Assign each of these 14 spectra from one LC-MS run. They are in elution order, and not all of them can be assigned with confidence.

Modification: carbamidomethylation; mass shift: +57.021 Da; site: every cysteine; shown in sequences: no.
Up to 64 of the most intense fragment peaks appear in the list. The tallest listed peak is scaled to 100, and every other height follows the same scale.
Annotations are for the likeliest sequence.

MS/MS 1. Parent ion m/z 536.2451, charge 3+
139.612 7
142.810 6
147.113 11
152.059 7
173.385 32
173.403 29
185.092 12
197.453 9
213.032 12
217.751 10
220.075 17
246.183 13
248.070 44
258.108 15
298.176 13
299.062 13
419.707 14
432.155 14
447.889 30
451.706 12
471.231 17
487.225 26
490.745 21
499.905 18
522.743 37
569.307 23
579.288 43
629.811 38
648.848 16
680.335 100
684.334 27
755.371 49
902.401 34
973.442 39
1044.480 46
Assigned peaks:
147.113	y1+
246.183	y2+
569.307	y5+
684.334	y6+
755.371	y7+
902.401	y8+
451.706	y8++
973.442	y9+
487.225	y9++
1044.480	y10+
522.743	y10++
579.288	y11++
629.811	y12++
680.335	y13++
248.070	b2+
419.707	y8-CH4SO++
490.745	y10-CH4SO++
432.155	b4-H2O+
220.075	a2+
Possible peptides:
#1 SCTTLAAM[Oxidation]ADGHEVK, 0.99
Calculated mass: 1605.7127 Da
Precursor mass error: +0.5 ppm
Order not fixed by the main ion series: S1-C2, G11-E13

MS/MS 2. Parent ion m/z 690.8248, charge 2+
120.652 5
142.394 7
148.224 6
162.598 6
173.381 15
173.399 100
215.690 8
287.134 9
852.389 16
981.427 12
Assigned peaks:
852.389	y8+
981.427	y9+
287.134	b3+
Possible peptides:
#1 ANTIEGGTSEVM[Oxidation]R, 0.90
Calculated mass: 1379.6351 Da
Precursor mass error: -0.0 ppm
Order not fixed by the main ion series: A1-T3, G6-R13

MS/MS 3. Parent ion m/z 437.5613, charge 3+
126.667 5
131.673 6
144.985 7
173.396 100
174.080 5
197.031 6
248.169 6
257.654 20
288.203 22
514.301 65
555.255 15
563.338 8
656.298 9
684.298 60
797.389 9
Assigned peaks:
288.203	y2+
514.301	y4+
257.654	y4++
555.255	b5+
684.298	b6+
797.389	b7+
656.298	a6+
Possible peptides:
#1 GRDPEELPELR, 0.90
Calculated mass: 1309.6626 Da
Precursor mass error: -0.4 ppm
Order not fixed by the main ion series: G1-E5, P8-E9, L10-R11

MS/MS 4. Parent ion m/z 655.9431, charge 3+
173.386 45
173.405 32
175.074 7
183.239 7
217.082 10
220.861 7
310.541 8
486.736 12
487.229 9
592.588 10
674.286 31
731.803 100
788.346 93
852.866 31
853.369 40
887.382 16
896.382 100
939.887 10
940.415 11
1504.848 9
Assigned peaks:
486.736	y7++
674.286	y10++
731.803	y11++
788.346	y12++
852.866	y13++
896.382	y14++
939.887	y15++
175.074	b2+
887.382	y14-H2O++
217.082	int SE
853.369	y13++ M+1
Possible peptides:
#1 SSSEIDMEDFEYSRDR, 0.90
Calculated mass: 1964.8058 Da
Precursor mass error: +0.8 ppm
Order not fixed by the main ion series: M7-D9, F10-R16

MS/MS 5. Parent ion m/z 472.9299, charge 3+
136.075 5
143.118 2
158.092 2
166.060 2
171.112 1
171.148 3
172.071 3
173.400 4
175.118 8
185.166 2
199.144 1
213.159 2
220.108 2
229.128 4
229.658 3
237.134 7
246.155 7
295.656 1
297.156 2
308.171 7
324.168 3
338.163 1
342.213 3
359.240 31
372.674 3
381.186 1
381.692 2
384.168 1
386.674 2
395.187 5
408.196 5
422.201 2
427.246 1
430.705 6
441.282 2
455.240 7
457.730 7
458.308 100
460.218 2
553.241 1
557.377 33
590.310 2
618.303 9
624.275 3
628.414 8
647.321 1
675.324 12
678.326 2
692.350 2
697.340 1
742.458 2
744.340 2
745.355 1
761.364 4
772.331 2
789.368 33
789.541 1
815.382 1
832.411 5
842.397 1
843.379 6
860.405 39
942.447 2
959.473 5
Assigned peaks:
175.118	y1+
246.155	y2+
359.240	y3+
458.308	y4+
229.658	y4++
557.377	y5+
628.414	y6+
742.458	y7+
237.134	b2+
308.171	b3+
455.240	b4+
618.303	b5+
675.324	b6+
338.163	b6++
789.368	b7+
395.187	b7++
860.405	b8+
430.705	b8++
959.473	b9+
158.092	y1-NH3+
229.128	y2-NH3+
342.213	y3-NH3+
441.282	y4-NH3+
386.674	b7-NH3++
842.397	b8-H2O+
843.379	b8-NH3+
942.447	b9-NH3+
427.246	a4+
590.310	a5+
832.411	a8+
143.118	int AV-CO
171.112	int AV
171.148	int VV-CO
172.071	int GN
185.166	int VL-CO
199.144	int VV
213.159	int VL
136.075	imm(Y)
Possible peptides:
#1 VHAFYGNAVVLAR, 0.99
Calculated mass: 1415.7674 Da
Precursor mass error: +0.4 ppm
Order not fixed by the main ion series: V1-H2

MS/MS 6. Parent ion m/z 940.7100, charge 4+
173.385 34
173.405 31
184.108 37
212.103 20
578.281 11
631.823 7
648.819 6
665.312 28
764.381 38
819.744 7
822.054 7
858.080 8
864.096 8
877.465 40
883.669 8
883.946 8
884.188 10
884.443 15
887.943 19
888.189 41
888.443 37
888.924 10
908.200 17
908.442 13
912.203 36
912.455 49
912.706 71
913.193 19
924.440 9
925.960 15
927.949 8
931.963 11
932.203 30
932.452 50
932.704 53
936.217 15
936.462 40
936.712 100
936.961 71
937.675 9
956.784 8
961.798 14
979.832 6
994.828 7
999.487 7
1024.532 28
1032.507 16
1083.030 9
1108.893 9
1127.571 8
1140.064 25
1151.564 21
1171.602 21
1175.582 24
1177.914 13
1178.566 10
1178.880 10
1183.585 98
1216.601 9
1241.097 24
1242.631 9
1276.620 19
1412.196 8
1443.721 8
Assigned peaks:
578.281	y6+
665.312	y7+
764.381	y8+
877.465	y9+
1024.532	y10+
1171.602	y11+
1443.721	y14+
1032.507	y20++
1083.030	y21++
1140.064	y22++
1175.582	y23++
1241.097	y24++
1276.620	y25++
1412.196	y28++
1183.585	y35+++
887.943	y35++++
912.203	y36++++
212.103	b2+
961.798	b28+++
999.487	b29+++
631.823	b13-NH3++
932.452	b19-H2O++
1178.566	b24-H2O++
184.108	a2+
936.217	prec-H2O++++
936.462	prec-NH3++++
888.189	y35++++ M+1
888.443	y35++++ M+2
912.455	y36++++ M+1
912.706	y36++++ M+2
936.712	prec-NH3++++ M+1
936.961	prec-NH3++++ M+2
Possible peptides:
#1 NPPAGSYHLGTIAMANTGKPHSNGSQFFIVSGTSGEK, 0.90
Calculated mass: 3758.8111 Da
Precursor mass error: -0.1 ppm
Order not fixed by the main ion series: P3-L9, G10-I12, G18-N23, G24-Q26, G32-K37

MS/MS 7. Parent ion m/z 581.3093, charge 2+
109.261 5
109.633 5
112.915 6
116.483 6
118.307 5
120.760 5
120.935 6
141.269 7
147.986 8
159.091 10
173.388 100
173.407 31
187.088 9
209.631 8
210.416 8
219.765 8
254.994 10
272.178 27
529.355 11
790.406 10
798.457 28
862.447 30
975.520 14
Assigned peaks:
529.355	y4+
862.447	y7+
975.520	y8+
272.178	a2+
159.091	imm(W)
Possible peptides:
#1 WIDM[Oxidation]AILQR, 0.90
Calculated mass: 1160.6012 Da
Precursor mass error: +2.4 ppm
Order not fixed by the main ion series: D3-A5, I6-R9

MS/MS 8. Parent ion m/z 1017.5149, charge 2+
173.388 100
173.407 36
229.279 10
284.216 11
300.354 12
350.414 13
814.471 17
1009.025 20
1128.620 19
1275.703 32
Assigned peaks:
814.471	y8+
1128.620	y11+
1275.703	y12+
Possible peptides:
#1 CYAQHVFSNLPSGIIATR, 0.60

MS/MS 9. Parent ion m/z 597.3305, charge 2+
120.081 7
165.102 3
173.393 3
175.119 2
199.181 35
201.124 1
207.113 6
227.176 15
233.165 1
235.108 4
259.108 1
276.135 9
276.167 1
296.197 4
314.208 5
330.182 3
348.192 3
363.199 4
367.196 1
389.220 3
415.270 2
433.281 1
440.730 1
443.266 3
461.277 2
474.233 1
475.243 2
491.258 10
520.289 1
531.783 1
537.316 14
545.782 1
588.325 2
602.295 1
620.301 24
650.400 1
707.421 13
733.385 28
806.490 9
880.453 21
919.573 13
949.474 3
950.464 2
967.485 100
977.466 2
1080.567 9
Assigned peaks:
175.119	y1+
276.167	y2+
363.199	y3+
491.258	y4+
620.301	y5+
733.385	y6+
367.196	y6++
880.453	y7+
440.730	y7++
967.485	y8+
1080.567	y9+
227.176	b2+
314.208	b3+
461.277	b4+
474.233	y4-NH3+
602.295	y5-H2O+
949.474	y8-H2O+
950.464	y8-NH3+
475.243	y8-H2O++
531.783	y9-H2O++
296.197	b3-H2O+
443.266	b4-H2O+
199.181	a2+
433.281	a4+
588.325	prec-H2O++
201.124	int LS
207.113	int SF-CO
235.108	int SF
330.182	int LSF-H2O
348.192	int LSF
120.081	imm(F)
Possible peptides:
#1 LLSFLEQSTR, 0.99
Calculated mass: 1192.6452 Da
Precursor mass error: +1.1 ppm
Order not fixed by the main ion series: none
Further peaks fit a co-eluting peptide: FQLVGIPPAPR, 2+, precursor 597.85. Ions: b2+ 276.135, b3+ 389.220, y5+ 537.316, y6+ 650.400, y7+ 707.421, y8+ 806.490, y9+ 919.573

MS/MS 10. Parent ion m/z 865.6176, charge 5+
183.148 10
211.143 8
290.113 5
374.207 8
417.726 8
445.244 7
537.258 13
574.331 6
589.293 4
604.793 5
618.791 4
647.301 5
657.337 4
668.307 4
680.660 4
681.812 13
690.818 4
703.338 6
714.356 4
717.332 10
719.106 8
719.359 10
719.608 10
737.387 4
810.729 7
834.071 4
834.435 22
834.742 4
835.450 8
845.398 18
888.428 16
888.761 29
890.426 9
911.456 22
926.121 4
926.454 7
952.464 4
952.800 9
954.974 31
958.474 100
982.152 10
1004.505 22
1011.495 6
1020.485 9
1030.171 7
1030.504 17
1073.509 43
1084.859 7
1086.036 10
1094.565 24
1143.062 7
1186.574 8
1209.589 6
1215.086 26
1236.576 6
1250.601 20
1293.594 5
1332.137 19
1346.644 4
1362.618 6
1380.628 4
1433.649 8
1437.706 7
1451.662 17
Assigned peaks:
574.331	y6+
417.726	y8++
1094.565	y10+
1209.589	y11+
1346.644	y12+
911.456	y16++
954.974	y17++
1004.505	y18++
1086.036	y19++
1143.062	y20++
1186.574	y21++
1215.086	y22++
1250.601	y23++
834.071	y23+++
1332.137	y24++
888.428	y24+++
926.121	y25+++
982.152	y27+++
1030.171	y29+++
657.337	b6+
714.356	b7+
845.398	b8+
958.474	b9+
1073.509	b10+
537.258	b10++
1236.576	b11+
618.791	b11++
1293.594	b12+
647.301	b12++
1380.628	b13+
690.818	b13++
1451.662	b14+
1020.485	b20++
1362.618	b13-H2O+
681.812	b13-H2O++
1433.649	b14-H2O+
717.332	b14-H2O++
183.148	int PI-CO
211.143	int PI
374.207	int PIY
445.244	int APIY
888.761	y24+++ M+1
926.454	y25+++ M+1
1030.504	y29+++ M+1
Possible peptides:
#1 TTLHGFGMLDYGSAPIYAGSNYVSPQLHHDPYPYSVAAAR, 0.99
Calculated mass: 4323.0484 Da
Precursor mass error: +0.7 ppm
Order not fixed by the main ion series: T1-F6, P25-H28, P31-Y32, P33-Y34, S35-R40

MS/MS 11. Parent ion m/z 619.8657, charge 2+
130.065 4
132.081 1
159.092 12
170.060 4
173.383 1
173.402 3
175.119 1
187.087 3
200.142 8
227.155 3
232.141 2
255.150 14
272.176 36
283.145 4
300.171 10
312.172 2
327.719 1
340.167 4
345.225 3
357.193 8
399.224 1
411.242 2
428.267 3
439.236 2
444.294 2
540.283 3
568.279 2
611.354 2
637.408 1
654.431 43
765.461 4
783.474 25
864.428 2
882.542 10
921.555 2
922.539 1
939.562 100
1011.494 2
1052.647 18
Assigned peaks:
175.119	y1+
232.141	y2+
345.225	y3+
444.294	y4+
654.431	y6+
327.719	y6++
783.474	y7+
882.542	y8+
939.562	y9+
1052.647	y10+
300.171	b2+
357.193	b3+
637.408	y6-NH3+
765.461	y7-H2O+
921.555	y9-H2O+
922.539	y9-NH3+
272.176	a2+
611.354	prec-NH3++
399.224	int LGVE
159.092	imm(W)
Possible peptides:
#1 WLGVEPLVLGR, 0.99
Calculated mass: 1237.7183 Da
Precursor mass error: -1.2 ppm
Order not fixed by the main ion series: P6-L7

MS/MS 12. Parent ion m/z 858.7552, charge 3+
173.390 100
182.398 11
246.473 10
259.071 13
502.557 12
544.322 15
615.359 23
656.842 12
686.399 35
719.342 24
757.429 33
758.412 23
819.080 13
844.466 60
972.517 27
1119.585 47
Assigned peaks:
544.322	y5+
615.359	y6+
686.399	y7+
757.429	y8+
844.466	y9+
972.517	y10+
1119.585	y11+
Possible peptides:
#1 YISGITSATEEMTAFQSAAAQAGIR, 0.90
Calculated mass: 2573.2432 Da
Precursor mass error: +0.2 ppm
Order not fixed by the main ion series: Y1-A14, Q21-R25

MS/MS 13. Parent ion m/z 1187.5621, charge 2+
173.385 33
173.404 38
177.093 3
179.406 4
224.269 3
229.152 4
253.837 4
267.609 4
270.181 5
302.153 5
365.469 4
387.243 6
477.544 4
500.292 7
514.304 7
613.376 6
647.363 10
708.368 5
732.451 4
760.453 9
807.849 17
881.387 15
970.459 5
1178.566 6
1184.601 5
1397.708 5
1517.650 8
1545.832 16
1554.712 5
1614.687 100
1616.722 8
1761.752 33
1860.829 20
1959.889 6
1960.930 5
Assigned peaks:
708.368	y6+
970.459	y8+
1517.650	y13+
1614.687	y14+
807.849	y14++
1761.752	y15+
881.387	y15++
1860.829	y16+
1959.889	y17+
302.153	b3+
514.304	b5+
613.376	b6+
760.453	b7+
732.451	a7+
1178.566	prec-H2O++
270.181	int GIV
Possible peptides:
#1 MIGIVVFPGSNCEFDVESAFR, 0.90
Calculated mass: 2373.1133 Da
Precursor mass error: -1.6 ppm
Order not fixed by the main ion series: M1-G3, G9-E13, F14-D15, V16-R21

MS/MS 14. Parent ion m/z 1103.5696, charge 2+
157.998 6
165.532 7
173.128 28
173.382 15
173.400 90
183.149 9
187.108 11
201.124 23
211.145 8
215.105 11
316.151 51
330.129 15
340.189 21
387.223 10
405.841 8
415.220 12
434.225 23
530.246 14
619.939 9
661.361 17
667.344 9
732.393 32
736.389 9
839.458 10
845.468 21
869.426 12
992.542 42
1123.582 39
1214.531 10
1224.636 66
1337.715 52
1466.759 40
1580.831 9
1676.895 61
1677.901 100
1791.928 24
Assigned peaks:
434.225	y4+
732.393	y7+
845.468	y8+
992.542	y9+
1123.582	y10+
1224.636	y11+
1337.715	y12+
1466.759	y13+
1676.895	y15+
1791.928	y16+
201.124	b2+
316.151	b3+
415.220	b4+
530.246	b5+
869.426	b8+
173.128	a2+
387.223	a4+
183.149	int PL-CO
187.108	int DV-CO
211.145	int PL
215.105	int DV
330.129	int DVD
340.189	int PLE
1677.901	y15+ M+1
Possible peptides:
#1 SIDVDPLELTMFLAQVATDK, 0.99
Calculated mass: 2205.1239 Da
Precursor mass error: +0.3 ppm
Order not fixed by the main ion series: S1-I2, P6-L7, A14-V16, A17-K20

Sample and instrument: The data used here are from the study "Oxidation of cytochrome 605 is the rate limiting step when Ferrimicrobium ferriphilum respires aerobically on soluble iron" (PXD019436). The analysed material came from Ferrimicrobium acidiphilum DSM 19497. Cells lysed in 1% SDS with sonication, reduced with TCEP, alkylated with iodoacetamide, chloroform-methanol precipitated, trypsin digested, SepPak cleaned, basic reverse phase fractionated into 12 fractions; nano C18 LC on Orbitrap Fusion, DDA HCD. The sample: run type: fraction series; strain: DSM 19497; material: cells; fraction: basic reverse phase fraction 03. Proteolytic enzyme: trypsin. Instrument: Orbitrap Fusion; fragmentation: HCD.